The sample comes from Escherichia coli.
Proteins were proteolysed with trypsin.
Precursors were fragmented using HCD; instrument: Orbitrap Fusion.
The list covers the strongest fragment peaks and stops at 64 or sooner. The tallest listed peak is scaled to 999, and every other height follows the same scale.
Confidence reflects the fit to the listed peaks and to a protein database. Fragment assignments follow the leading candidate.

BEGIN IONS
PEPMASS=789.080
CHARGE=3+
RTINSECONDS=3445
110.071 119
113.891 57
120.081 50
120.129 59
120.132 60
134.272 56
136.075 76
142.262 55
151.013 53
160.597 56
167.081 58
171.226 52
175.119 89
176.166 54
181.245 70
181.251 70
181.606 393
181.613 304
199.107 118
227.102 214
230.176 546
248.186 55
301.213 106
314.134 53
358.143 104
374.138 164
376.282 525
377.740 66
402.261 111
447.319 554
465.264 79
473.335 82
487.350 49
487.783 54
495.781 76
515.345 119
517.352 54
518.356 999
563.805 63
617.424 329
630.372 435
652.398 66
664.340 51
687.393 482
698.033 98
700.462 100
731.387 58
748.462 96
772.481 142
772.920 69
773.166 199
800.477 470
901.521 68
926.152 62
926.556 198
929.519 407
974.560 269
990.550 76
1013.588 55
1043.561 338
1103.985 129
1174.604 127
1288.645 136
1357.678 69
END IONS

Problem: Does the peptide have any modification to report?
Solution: Yes, namely a TMT 6/10/11-plex tag on the N-terminus, oxidation on M14 and a TMT 6/10/11-plex tag on K18.

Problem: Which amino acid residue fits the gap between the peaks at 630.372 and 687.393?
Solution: Delta = 57.021; match: glycine (G) (residue mass 57.021).

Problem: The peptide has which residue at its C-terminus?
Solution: Lysine, written K.

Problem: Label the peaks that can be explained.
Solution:
y3 518.356
y2 447.319
y1 376.282
b5 687.393
b6 800.477
b4 630.372
b7 929.519
b8 1043.561
y4 617.424
int. PE 227.102
y7-CH4SO 926.556
a6 772.481
b10 1288.645
b9 1174.604
b3 515.345
int. PE-CO 199.107
b2 402.261
b1 301.213
y5-CH4SO 700.462
y7²⁺ 495.781
y7 990.550
b11-H2O 1357.678
a7 901.521
y8-CH4SO 1013.588
a3 487.350

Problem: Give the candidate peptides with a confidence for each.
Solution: (+229.16)-ATIDGLENMNSPEM(+15.99)VAAK(+229.16) (fairly high) or (+229.16)-ATIDGLENM(+15.99)NSPEMVAAK(+229.16) (very low)

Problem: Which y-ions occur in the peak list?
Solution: y1, y2, y3, y4 and y7.

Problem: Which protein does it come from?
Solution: Small ribosomal subunit protein uS5 (rpsE, P0A7W3), residues 139 to 156.